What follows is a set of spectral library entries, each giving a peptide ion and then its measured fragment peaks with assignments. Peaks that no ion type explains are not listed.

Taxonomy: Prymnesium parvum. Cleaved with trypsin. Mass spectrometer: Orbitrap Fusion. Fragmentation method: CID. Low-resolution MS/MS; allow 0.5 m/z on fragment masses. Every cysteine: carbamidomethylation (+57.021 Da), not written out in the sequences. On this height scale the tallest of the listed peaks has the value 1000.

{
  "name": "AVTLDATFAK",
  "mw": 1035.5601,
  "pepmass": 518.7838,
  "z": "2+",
  "msms": [[171.14, 131, "b2"], [254.19, 23, "b3-H2O"], [272.23, 61, "b3"], [365.32, 45, "y3"], [367.26, 74, "b4-H2O"], [385.26, 44, "b4"], [433.73, 178, "y8²⁺"], [466.34, 42, "y4"], [500.30, 58, "b5"], [509.80, 1000, "p-H2O²⁺"], [537.32, 38, "y5"], [571.30, 26, "b6"], [644.42, 35, "a7"], [652.34, 204, "y6"], [765.47, 112, "y7"], [866.51, 675, "y8"], [867.35, 19, "y8 iso1"], [890.45, 33, "b9"]]
}
Chance of being right: 0.99